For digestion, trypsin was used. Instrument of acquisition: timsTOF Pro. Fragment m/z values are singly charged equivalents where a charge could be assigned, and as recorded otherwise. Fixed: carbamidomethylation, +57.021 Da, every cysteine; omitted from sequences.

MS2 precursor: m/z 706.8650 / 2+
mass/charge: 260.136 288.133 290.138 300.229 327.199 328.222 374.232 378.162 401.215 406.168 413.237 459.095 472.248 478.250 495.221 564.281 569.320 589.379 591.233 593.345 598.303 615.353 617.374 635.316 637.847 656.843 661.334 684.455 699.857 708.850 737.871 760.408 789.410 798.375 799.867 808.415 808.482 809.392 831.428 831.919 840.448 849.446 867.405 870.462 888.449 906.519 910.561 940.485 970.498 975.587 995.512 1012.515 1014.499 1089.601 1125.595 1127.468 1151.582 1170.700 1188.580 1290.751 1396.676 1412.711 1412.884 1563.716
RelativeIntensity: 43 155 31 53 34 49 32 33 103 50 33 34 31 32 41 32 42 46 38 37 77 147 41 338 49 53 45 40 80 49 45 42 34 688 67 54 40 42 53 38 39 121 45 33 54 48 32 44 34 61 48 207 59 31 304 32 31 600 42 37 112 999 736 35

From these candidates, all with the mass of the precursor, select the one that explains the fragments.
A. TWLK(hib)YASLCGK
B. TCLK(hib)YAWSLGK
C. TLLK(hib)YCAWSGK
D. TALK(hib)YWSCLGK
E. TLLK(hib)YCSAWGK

Answer: A

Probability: 90%
Fragment matches:
564.28,y5+
635.32,y6+ +A
798.38,y7+ +Y
1012.52,y8+ +K(hib)
1125.60,y9+ +L
288.13,b2+ +TW
401.22,b3+ +L
615.35,b4+ +K(hib)
849.45,b6+ +YA
760.41,b5-H2O+
831.43,b6-H2O+
260.14,a2+
1412.71,p+